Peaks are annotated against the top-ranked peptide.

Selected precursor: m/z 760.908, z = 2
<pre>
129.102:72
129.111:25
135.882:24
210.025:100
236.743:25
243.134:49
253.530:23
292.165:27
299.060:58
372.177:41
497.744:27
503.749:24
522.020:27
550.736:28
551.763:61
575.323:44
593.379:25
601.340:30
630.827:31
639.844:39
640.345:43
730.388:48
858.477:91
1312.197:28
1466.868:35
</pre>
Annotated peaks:
601.340,y5
730.388,y6
858.477,y7
575.323,y9^2
639.844,y10^2
243.134,b2
372.177,b3
640.345,y10^2 iso1
Assignment: LEEYKKEQAINR [highly likely]
Mods: none; Elemental formula: C66H109N19O22; Bond coverage: 5 of 11; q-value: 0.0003; Protein: Small integral membrane protein 20 (SMIM20, Q8N5G0); Position in protein: 33-44; Protein's organism: Homo sapiens; Measured neutral mass: 1519.801 Da; Order not shown by the fragments: L1-E2, Y4-K5, Q8-R12

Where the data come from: The study covers Homo sapiens and Mus musculus. The digest was prepared with trypsin. Instrument = Q Exactive.